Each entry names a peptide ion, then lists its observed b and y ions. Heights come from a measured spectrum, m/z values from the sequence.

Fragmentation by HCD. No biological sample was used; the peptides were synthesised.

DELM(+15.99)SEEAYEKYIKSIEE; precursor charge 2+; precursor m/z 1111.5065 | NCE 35
148.060=5 y1
245.077=100 b2
277.103=9 y2
358.161=66 b3
505.196=20 b4
592.228=4 b5
605.314=42 y5
718.398=10 y6
721.271=4 b6
751.375=2 y12++
850.313=4 b7
881.461=8 y7
916.917=4 b15++
921.351=4 b8
1009.556=11 y8
1084.414=2 b9
1138.599=7 y9
1213.457=2 b10
1301.662=4 y10
1372.699=6 y11

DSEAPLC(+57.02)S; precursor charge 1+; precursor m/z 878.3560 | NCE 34
203.066=8 b2
266.081=100 y2
332.109=17 b3
379.165=11 y3
403.146=13 b4
476.217=74 y4
500.199=9 b5
547.254=9 y5
613.283=2 b6

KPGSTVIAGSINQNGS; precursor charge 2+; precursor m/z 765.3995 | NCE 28
106.050=4 y1
163.071=6 y2
226.155=11 b2
277.114=28 y3
370.208=5 b4
405.173=21 y4
449.753=6 b10++
471.256=7 b5
519.216=26 y5
563.317=23 b12++
570.325=41 b6
627.346=51 b13++
683.409=89 b7
712.878=49 b15++
754.446=63 b8
847.390=16 y9
898.499=64 b10
1011.583=100 b11
1125.626=68 b12
1253.685=34 b13

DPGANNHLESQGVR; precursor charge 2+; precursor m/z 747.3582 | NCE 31
175.119=4 y1
213.087=2 b2
270.108=4 b3
331.209=2 y3
341.146=3 b4
455.188=2 b5
459.267=1 y4
463.246=3 y8++
520.268=2 y9++
546.299=8 y5
569.231=1 b6
577.289=4 y10++
612.808=5 y11++
641.318=14 y12++
675.342=11 y6
689.845=100 y13++
706.290=2 b7
788.426=13 y7
819.374=1 b8
925.485=10 y8
948.417=1 b9
1039.528=5 y9
1153.571=6 y10
1224.608=1 y11
1281.629=3 y12

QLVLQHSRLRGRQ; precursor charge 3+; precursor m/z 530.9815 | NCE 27
147.076=43 y1
242.150=28 b2
341.218=13 b3
360.199=6 y3
505.292=17 y8++
569.321=11 y9++
625.863=42 y10++
675.397=100 y11++
731.939=17 y12++

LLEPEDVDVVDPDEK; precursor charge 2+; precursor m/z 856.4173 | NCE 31
147.113=42 y1
227.175=71 b2
276.155=21 y2
356.218=9 b3
488.235=100 y4
603.262=26 y5
678.812=43 y12++
702.330=31 y6
801.399=24 y7
916.426=29 y8
1015.494=15 y9
1130.521=31 y10
1259.564=14 y11
1356.617=50 y12
1485.659=10 y13

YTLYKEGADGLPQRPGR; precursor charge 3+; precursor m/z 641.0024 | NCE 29
175.119=7 y1
265.118=25 b2
329.193=7 y3
355.706=9 y6++
378.202=10 b3
412.248=2 y7++
440.759=87 y8++
498.273=7 y9++
533.791=4 y10++
541.266=5 b4
549.759=2 b10++
562.302=51 y11++
626.823=100 y12++
690.871=93 y13++
710.406=5 y6
772.402=98 y14++
796.907=2 b14++
798.403=5 b6
828.944=57 y15++
879.468=13 y16++
880.511=13 y8
926.462=2 b8
1041.489=12 b9
1098.510=2 b10

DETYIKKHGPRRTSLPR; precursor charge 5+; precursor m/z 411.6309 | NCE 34
175.119=30 y1
245.077=7 b2
272.172=7 y2
347.209=5 y9+++
365.222=4 y6++
392.895=29 y10+++
435.593=42 y11+++
472.288=13 y4
478.292=87 y12+++
515.986=100 y13+++
520.310=7 y9++
570.341=26 y14+++
573.336=2 y5
588.839=5 y10++
604.023=2 y15+++
652.887=2 y11++
716.934=2 y12++

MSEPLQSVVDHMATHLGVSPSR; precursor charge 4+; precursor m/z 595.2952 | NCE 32
175.119=10 y1
219.080=31 b2
348.122=8 b3
358.208=3 y7++
359.204=16 y3
426.738=8 y8++
431.556=8 y12+++
445.175=3 b4
446.236=32 y4
469.898=12 y13+++
477.262=6 y9++
502.921=12 y14+++
512.780=7 y10++
535.944=4 y15+++
545.304=11 y5
558.259=6 b5
564.954=12 y16+++
578.301=22 y11++
602.326=100 y6
607.641=8 y17+++
645.335=15 y18+++
646.830=65 y12++
677.686=62 y19+++
686.318=1 b6
704.344=77 y13++
706.343=2 b20+++
715.410=33 y7
720.700=3 y20+++
735.354=2 b21+++
753.878=76 y14++
773.350=5 b7
803.412=18 y15++
846.928=59 y16++
852.469=16 y8
872.418=2 b8
910.957=25 y17++
953.516=17 y9
967.499=11 y18++
1016.026=9 y19++
1024.553=17 y10
1155.594=13 y11
1292.653=4 y12
1407.680=7 y13

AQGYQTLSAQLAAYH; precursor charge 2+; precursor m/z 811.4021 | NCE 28
156.077=56 y1
200.103=93 b2
257.124=71 b3
319.140=43 y2
390.177=48 y3
420.188=30 b4
461.214=44 y4
548.246=15 b5
574.298=28 y5
601.812=5 y11++
649.294=11 b6
683.344=2 y12++
702.357=19 y6
711.854=1 y13++
762.378=9 b7
773.394=36 y7
775.884=4 y14++
849.410=5 b8
860.426=100 y8
920.447=3 b9
973.510=43 y9
1048.506=4 b10
1074.558=66 y10
1161.590=3 b11
1202.616=31 y11
1232.627=3 b12
1303.664=2 b13
1365.680=7 y12
1422.701=35 y13

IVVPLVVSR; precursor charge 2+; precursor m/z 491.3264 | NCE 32
175.119=4 y1
213.160=77 b2
262.151=2 y2
312.228=4 b3
335.716=41 y6++
361.219=7 y3
385.250=5 y7++
409.281=3 b4
460.288=19 y4
573.372=13 y5
670.425=100 y6
769.493=29 y7
868.561=4 y8